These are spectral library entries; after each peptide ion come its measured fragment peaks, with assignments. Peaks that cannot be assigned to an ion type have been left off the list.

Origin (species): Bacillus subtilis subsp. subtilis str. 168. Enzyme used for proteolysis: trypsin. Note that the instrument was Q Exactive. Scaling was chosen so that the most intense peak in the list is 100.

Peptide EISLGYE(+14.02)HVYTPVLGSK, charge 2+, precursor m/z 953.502
110.072	11	H immonium
129.102	35	y(1)-H2O
130.086	19	y(1)-NH3
136.076	24	Y immonium
147.113	41	y(1)
169.134	10	internal-PV-CO
171.113	6	internal-LG
197.129	20	internal-PV
201.124	11	internal-IS
215.139	58	a(2)
216.137	9	y(2)-H2O
225.124	7	b(2)-H2O
234.145	38	y(2)
237.136	6	internal-HV
243.134	26	b(2)
258.146	11	internal-SLG
291.166	100	y(3)
312.156	43	b(3)-H2O
330.165	21	b(3)
404.251	78	y(4)
425.240	8	b(4)-H2O
454.267	5	internal-PVLGS
482.262	10	b(5)-H2O
550.809	8	y(10)++
582.361	6	y(6)-H2O
600.373	91	y(6)
701.427	20	y(7)
788.914	6	y(14)++
864.487	70	y(8)
915.456	8	a(8)
925.445	14	b(8)-H2O
943.450	20	b(8)
963.549	47	y(9)
1042.520	31	b(9)
1100.614	71	y(10)
1205.587	19	b(10)
1243.668	32	y(11)
1288.618	21	b(11)-H2O
1306.634	22	b(11)
1403.675	7	b(12)
1406.740	8	y(12)
1463.754	13	y(13)
1502.744	10	b(13)
1663.868	23	y(15)
Match probability: 90%